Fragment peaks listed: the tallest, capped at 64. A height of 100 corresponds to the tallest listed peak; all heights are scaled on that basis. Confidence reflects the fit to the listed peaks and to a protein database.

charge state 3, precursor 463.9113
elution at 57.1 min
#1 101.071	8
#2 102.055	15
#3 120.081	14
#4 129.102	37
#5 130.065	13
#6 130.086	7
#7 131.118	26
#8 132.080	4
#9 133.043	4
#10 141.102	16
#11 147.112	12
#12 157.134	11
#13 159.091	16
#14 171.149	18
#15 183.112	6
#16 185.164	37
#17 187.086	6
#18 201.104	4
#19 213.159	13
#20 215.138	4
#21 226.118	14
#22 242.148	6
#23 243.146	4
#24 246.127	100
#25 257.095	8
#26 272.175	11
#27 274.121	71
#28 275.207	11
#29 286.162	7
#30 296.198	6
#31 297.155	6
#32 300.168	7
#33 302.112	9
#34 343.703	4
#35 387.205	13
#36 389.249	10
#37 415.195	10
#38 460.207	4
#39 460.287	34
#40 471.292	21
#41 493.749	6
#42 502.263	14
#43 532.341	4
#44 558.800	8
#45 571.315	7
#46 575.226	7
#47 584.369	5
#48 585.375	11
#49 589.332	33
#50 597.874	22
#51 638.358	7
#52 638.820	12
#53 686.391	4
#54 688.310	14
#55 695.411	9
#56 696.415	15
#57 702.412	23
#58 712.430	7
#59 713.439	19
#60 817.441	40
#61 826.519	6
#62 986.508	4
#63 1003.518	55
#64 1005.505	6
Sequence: IC(cam)IWDLEANKK 0.99
Modified residues: carbamidomethylation on C2
Explained intensity: 62%
Bond coverage: 10 of 10
Precursor neutral mass: 1388.712 Da
Order taken from the database: none
Matched peaks: Imm-E at 102.055, y1-H2O at 129.102, y1-NH3 at 130.086, Imm-C(cam) at 133.043, y1 at 147.112, Imm-W at 159.091, NK internal at 243.146, a2 at 246.127, IW-CO internal at 272.175, b2 at 274.121, y2 at 275.207, y5-H2O 2+ at 286.162, IW internal at 300.168, WD internal at 302.112, b3 at 387.205, y3 at 389.249, IWD internal at 415.195, y4 at 460.287, y8-NH3 2+ at 493.749, y8 2+ at 502.263, y9 2+ at 558.800, y5-H2O at 571.315, C(cam)IWD internal at 575.226, y5 at 589.332, y10 2+ at 638.820, b5 at 688.310, y6 at 702.412, y7 at 817.441, y8 at 1003.518

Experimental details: The sample material stems from Nasonia vitripennis. Digested with trypsin. The peptides were measured on Q Exactive HF.